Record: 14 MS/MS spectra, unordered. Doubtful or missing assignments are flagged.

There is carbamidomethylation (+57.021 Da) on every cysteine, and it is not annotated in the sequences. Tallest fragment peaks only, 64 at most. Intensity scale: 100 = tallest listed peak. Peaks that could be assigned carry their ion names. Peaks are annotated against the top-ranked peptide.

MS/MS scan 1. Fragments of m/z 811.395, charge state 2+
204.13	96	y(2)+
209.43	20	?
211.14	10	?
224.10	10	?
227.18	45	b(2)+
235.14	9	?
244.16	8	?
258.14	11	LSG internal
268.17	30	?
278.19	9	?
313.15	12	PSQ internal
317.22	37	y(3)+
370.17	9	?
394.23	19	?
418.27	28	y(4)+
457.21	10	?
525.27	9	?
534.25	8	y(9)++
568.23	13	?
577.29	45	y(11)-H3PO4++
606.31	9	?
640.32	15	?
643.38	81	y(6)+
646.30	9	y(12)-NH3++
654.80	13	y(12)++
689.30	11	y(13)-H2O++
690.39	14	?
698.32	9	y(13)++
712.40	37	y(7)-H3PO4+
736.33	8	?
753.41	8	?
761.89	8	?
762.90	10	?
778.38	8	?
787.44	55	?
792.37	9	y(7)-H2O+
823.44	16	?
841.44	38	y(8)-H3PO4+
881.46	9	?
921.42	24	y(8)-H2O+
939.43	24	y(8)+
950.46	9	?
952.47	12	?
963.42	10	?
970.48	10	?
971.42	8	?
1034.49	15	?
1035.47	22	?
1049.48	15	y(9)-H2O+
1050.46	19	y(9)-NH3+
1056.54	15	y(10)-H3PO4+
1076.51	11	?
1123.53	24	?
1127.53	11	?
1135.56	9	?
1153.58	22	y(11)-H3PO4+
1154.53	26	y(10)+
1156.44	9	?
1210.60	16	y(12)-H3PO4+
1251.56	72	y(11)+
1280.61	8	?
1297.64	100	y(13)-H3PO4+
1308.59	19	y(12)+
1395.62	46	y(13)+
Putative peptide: LLSGPSQES(ph)PQTLGK (firm, 99%)
Mods: phosphorylation on S9 | Chemical formula: C66H113N18O27P | Cleavages seen: 10 of 14 | Precursor neutral mass: 1620.775 Da | Residues the ladder does not order: E8-S9, P10-Q11, G14-K15

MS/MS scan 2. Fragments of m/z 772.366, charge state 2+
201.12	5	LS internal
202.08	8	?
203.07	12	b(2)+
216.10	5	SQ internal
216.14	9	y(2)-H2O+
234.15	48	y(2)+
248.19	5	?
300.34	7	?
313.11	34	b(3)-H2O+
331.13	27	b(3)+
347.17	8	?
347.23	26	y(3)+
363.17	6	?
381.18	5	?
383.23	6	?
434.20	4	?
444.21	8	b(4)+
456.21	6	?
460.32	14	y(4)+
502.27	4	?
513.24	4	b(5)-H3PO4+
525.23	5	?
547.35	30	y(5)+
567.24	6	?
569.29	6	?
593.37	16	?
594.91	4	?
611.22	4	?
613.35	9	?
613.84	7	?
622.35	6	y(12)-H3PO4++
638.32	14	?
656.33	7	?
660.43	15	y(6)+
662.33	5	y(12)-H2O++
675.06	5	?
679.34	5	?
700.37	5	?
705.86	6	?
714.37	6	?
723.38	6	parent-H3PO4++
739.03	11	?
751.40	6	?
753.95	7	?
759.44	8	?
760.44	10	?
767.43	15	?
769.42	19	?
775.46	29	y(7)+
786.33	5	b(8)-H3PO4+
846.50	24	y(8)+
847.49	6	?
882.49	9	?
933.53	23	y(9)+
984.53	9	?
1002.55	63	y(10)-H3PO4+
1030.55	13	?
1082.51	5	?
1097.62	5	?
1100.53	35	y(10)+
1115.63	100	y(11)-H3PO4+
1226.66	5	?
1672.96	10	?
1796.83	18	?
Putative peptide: DSQLS(ph)SADLSLISK (good, 95%)
Mods: phosphorylation on S5 | Chemical formula: C61H107N16O28P | Cleavages seen: 11 of 13 | Precursor neutral mass: 1542.717 Da | Residues the ladder does not order: D1-S2, S13-K14

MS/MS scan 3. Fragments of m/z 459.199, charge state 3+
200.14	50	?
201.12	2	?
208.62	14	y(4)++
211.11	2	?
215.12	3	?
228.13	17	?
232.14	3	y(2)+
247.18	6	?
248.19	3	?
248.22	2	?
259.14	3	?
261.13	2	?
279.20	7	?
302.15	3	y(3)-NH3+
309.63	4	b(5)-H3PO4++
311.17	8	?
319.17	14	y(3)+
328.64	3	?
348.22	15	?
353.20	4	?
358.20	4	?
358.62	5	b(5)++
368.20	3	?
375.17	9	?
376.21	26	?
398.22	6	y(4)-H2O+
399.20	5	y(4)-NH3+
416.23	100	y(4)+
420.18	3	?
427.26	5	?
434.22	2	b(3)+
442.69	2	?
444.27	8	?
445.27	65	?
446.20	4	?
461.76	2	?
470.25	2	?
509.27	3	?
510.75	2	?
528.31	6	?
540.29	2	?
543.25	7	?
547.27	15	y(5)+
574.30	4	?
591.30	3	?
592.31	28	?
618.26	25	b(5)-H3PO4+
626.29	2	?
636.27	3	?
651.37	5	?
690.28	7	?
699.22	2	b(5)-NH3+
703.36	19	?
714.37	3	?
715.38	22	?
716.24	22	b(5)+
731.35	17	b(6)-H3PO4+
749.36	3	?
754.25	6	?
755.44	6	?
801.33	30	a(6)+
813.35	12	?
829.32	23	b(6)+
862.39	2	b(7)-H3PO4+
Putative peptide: YNRS(ph)DIMPSGR (firm, 99%)
Mods: phosphorylation on S4 | Chemical formula: C53H87N18O21PS | Cleavages seen: 6 of 10 | Precursor neutral mass: 1374.575 Da | Residues the ladder does not order: Y1-R3, S4-D5, G10-R11

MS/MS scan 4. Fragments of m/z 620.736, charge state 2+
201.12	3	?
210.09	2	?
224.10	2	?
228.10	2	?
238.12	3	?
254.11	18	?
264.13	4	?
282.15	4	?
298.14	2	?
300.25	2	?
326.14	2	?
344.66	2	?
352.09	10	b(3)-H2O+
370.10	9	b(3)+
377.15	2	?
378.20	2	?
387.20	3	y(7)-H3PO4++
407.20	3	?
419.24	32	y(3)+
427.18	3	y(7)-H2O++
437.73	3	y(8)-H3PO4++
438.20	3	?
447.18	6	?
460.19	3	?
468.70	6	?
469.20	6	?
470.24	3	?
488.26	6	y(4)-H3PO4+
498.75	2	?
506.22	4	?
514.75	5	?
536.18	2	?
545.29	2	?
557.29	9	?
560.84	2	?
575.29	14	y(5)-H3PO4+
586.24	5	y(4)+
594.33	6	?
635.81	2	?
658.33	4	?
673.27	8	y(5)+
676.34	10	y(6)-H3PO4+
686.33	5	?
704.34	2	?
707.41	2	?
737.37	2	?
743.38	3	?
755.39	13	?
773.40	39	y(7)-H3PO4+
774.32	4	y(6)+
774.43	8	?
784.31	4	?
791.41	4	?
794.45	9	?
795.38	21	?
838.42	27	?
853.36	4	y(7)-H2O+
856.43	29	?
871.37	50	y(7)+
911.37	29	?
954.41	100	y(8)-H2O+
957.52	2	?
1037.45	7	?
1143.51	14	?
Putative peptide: S(ph)TTPTSS(ph)PFR (fair, 65%); else ST(ph)TPTSS(ph)PFR (speculative, 20%); else STT(ph)PTSS(ph)PFR (speculative, 15%)
Localization is not certain.
Precursor neutral mass: 1239.457 Da

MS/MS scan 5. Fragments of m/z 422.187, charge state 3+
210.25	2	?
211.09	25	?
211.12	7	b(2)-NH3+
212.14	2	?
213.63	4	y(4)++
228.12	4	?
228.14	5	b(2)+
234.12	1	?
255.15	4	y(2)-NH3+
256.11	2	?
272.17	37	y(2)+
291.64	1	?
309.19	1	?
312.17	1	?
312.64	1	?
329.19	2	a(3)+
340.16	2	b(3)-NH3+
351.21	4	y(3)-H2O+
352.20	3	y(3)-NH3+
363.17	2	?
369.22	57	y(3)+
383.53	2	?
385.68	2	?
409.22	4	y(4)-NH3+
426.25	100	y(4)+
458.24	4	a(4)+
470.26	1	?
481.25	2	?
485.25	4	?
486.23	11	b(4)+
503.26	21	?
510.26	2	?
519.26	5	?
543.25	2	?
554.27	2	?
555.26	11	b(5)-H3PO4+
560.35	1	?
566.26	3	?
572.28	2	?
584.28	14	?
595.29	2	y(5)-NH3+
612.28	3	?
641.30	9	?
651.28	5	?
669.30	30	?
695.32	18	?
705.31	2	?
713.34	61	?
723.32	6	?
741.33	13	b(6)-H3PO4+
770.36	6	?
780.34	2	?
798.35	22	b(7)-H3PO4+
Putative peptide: AREES(ph)WGPPR (firm, 99%)
Mods: phosphorylation on S5 | Chemical formula: C51H78N17O19P | Cleavages seen: 5 of 9 | Precursor neutral mass: 1263.539 Da | Residues the ladder does not order: A1-R2, S5-W6, P9-R10

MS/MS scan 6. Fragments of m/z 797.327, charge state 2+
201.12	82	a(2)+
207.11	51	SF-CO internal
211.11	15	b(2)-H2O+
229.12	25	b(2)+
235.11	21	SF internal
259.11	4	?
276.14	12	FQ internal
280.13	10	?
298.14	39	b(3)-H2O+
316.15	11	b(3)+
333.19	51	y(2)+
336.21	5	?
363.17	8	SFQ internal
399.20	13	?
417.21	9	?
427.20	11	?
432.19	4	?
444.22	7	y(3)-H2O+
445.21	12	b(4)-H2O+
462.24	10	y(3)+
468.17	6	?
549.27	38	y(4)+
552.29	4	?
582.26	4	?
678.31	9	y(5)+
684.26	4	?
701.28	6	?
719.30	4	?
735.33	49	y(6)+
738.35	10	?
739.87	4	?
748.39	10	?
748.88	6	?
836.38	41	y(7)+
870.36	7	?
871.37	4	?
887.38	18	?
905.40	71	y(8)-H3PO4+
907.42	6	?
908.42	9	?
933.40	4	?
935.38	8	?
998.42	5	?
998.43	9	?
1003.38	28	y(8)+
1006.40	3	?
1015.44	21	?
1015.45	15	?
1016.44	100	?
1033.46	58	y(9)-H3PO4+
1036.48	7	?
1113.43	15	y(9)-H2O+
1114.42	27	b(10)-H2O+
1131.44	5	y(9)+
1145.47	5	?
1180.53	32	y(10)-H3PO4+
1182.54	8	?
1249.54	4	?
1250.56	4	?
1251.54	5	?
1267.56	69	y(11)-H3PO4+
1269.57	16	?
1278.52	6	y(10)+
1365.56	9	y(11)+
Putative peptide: EVSFQS(ph)TGESEWK (firm, 99%)
Mods: phosphorylation on S6 | Chemical formula: C66H97N16O28P | Cleavages seen: 10 of 12 | Precursor neutral mass: 1592.639 Da | Residues the ladder does not order: E1-V2, W12-K13

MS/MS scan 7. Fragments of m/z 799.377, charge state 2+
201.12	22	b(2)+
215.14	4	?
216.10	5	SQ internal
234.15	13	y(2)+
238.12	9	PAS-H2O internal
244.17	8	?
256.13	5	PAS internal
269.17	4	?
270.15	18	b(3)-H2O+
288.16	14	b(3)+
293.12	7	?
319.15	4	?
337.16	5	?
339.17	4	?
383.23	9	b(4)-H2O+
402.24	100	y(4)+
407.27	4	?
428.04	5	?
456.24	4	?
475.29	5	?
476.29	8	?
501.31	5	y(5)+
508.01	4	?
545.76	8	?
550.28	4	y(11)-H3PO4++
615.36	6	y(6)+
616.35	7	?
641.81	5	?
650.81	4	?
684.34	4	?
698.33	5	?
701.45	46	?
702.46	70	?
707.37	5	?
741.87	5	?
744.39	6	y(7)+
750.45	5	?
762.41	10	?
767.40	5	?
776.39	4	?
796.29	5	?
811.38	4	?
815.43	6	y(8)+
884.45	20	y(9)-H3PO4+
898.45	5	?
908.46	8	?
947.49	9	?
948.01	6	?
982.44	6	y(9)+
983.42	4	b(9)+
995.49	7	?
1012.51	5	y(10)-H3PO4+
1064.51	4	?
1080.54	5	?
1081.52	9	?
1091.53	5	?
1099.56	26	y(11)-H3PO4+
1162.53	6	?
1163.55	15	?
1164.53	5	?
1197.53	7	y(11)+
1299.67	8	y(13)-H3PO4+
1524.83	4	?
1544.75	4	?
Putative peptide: SISLSQS(ph)AENVPASK (firm, 98%)
Mods: phosphorylation on S7 | Chemical formula: C63H109N18O28P | Cleavages seen: 10 of 14 | Precursor neutral mass: 1596.739 Da | Residues the ladder does not order: S1-I2, S5-Q6, P12-A13, S14-K15

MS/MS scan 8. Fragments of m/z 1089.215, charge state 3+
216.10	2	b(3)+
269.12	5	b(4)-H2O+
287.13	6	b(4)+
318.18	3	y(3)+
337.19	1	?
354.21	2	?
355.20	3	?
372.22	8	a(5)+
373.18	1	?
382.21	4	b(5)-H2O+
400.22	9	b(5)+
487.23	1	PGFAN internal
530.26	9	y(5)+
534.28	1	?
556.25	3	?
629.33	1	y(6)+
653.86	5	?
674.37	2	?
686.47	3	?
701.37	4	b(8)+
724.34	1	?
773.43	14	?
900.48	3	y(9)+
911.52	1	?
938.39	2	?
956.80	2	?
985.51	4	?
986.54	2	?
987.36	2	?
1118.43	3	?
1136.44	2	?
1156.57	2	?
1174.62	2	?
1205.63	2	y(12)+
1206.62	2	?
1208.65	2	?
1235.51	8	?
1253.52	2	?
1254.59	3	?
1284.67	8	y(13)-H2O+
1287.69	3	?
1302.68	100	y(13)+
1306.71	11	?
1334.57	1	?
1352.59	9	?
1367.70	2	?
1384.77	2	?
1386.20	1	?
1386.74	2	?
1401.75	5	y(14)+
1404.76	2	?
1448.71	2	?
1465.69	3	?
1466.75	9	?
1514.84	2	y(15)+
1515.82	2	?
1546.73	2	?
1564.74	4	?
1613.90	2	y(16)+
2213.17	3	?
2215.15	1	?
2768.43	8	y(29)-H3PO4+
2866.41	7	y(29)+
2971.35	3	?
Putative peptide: AGSALPGFANS(ph)PAGSTSVVLVPPAHGTLVPDGNK (fair, 65%); else AGSALPGFANSPAGS(ph)TSVVLVPPAHGTLVPDGNK (speculative, 10%); else AGSALPGFANSPAGSTS(ph)VVLVPPAHGTLVPDGNK (speculative, 10%); else AGSALPGFANSPAGST(ph)SVVLVPPAHGTLVPDGNK (speculative, 5%)
Localization is not certain.
Precursor neutral mass: 3264.623 Da

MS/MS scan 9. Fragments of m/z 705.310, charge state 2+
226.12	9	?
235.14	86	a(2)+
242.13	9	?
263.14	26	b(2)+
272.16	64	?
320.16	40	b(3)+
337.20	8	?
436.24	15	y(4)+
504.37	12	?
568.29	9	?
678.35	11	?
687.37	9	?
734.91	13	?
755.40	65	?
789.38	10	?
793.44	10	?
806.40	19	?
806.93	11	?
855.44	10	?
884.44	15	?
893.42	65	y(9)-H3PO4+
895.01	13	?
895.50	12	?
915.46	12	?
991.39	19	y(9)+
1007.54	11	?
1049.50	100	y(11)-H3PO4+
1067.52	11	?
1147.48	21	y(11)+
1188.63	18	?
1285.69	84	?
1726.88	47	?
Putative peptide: YVGVSS(ph)DSVGGFR (tentative, 40%); else YVGVSSDS(ph)VGGFR (speculative, 30%); else YVGVS(ph)SDSVGGFR (speculative, 15%)
Localization is not certain.
Precursor neutral mass: 1408.605 Da

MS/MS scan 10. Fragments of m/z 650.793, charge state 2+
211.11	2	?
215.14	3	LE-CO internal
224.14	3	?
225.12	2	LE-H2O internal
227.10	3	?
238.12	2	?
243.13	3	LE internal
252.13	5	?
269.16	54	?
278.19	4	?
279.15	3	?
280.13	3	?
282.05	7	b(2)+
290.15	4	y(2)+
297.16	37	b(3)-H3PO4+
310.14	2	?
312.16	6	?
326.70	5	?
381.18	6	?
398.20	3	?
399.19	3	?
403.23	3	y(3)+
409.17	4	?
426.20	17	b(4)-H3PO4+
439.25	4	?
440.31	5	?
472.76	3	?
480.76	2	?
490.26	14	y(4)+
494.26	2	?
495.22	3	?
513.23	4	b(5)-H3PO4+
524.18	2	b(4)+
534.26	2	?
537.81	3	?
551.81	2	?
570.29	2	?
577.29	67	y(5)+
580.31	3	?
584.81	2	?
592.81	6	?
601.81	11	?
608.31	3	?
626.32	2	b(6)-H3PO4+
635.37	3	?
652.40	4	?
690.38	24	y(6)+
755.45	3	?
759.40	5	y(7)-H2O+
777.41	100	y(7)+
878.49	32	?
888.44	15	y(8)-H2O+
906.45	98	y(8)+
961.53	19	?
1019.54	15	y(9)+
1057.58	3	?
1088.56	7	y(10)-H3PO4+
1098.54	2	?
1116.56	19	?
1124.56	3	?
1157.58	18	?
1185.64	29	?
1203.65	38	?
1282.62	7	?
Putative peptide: NS(ph)LESISSIDR (firm, 99%)
Mods: phosphorylation on S2 | Chemical formula: C49H86N15O24P | Cleavages seen: 8 of 10 | Precursor neutral mass: 1299.571 Da | Residues the ladder does not order: N1-S2, D10-R11

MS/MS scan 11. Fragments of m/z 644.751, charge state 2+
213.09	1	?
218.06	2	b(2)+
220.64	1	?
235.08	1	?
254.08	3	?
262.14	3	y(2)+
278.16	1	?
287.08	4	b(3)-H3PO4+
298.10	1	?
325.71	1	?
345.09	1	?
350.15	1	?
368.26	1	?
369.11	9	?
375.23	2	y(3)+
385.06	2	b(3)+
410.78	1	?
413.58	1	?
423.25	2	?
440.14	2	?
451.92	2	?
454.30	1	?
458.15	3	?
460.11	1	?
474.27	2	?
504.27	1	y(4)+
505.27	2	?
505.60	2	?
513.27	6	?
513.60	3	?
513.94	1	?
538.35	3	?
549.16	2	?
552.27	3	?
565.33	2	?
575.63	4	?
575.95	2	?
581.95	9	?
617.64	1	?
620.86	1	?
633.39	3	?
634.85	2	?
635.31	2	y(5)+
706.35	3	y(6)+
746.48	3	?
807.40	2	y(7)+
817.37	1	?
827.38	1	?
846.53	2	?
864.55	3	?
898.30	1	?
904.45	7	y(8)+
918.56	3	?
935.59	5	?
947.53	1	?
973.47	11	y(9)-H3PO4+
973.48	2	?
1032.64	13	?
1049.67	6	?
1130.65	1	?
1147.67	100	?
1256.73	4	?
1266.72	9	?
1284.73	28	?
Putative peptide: CGS(ph)PTAMEIDK (good, 90%)
Mods: phosphorylation on S3 | Chemical formula: C48H82N13O22PS2 | Cleavages seen: 8 of 10 | Precursor neutral mass: 1287.487 Da | Residues the ladder does not order: C1-G2, D10-K11

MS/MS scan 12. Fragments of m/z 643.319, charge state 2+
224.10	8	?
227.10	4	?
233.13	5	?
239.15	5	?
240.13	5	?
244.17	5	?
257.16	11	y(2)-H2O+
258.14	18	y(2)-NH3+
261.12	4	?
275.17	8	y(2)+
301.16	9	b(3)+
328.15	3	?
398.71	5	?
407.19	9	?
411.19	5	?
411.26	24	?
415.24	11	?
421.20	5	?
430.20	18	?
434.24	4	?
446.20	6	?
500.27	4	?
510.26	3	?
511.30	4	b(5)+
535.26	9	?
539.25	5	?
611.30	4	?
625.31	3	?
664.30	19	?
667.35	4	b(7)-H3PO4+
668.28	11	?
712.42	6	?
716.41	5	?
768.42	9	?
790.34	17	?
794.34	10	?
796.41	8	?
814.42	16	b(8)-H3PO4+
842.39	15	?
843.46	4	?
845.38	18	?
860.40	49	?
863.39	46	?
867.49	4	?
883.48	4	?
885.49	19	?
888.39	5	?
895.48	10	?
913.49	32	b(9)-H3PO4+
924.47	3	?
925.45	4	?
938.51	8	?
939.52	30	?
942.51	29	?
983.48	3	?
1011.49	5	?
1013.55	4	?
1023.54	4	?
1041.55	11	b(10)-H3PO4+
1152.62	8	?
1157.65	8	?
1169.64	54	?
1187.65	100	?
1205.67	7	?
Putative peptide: GSRPLS(ph)SFVQK (tentative, 55%); else GSRPLSS(ph)FVQK (speculative, 35%)
Localization is not certain.
Precursor neutral mass: 1284.623 Da

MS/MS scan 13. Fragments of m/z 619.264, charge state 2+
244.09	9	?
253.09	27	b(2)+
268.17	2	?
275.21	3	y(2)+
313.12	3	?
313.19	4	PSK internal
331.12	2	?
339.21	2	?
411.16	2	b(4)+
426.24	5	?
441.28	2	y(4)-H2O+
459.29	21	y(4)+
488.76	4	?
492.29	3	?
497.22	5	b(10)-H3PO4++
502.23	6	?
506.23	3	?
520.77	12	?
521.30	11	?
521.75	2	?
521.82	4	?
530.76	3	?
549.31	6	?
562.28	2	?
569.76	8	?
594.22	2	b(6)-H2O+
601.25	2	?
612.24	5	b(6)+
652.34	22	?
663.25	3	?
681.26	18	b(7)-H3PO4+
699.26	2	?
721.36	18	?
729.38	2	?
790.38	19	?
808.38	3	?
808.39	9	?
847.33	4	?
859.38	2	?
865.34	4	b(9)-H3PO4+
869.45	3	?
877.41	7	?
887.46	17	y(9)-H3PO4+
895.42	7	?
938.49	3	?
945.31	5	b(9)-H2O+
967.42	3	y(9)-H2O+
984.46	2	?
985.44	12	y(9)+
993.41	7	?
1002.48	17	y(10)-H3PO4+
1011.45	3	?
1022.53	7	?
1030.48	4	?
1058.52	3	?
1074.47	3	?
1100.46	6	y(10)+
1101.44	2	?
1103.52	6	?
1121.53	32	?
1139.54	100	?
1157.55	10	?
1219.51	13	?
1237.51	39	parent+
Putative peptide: HDGTSNS(ph)PSKK (good, 95%)
Mods: phosphorylation on S7 | Chemical formula: C46H77N16O22P | Cleavages seen: 6 of 10 | Precursor neutral mass: 1236.513 Da | Residues the ladder does not order: G3-T4, S5-N6, P8-S9

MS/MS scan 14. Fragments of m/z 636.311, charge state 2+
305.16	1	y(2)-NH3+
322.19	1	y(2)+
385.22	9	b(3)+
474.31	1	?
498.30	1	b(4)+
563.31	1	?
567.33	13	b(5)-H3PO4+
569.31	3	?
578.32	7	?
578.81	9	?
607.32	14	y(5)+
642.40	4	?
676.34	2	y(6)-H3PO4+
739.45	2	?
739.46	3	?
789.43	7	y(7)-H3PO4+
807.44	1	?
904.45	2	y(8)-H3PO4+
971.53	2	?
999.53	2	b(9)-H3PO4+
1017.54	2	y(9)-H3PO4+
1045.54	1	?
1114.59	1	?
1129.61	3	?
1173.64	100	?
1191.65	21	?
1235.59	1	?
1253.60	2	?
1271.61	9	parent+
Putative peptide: RIDIS(ph)PSTFR (firm, 99%)
Mods: phosphorylation on S5 | Chemical formula: C52H87N16O19P | Cleavages seen: 4 of 9 | Precursor neutral mass: 1270.607 Da | Residues the ladder does not order: R1-D3, P6-T8, F9-R10

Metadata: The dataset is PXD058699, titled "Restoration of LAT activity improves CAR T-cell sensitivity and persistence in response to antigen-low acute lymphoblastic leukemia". The sample was obtained from Homo sapiens. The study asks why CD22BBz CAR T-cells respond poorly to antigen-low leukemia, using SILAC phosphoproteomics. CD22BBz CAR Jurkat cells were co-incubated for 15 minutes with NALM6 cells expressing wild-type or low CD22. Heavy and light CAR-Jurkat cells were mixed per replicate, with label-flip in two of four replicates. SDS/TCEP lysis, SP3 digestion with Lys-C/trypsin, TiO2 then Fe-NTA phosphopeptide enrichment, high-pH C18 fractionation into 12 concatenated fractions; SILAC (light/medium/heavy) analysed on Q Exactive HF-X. Enzyme used for proteolysis: trypsin. The instrument in this experiment was Q Exactive HF-X. These are deconvoluted peaks, so an ion of higher charge, the precursor included, can appear at its 1+ m/z.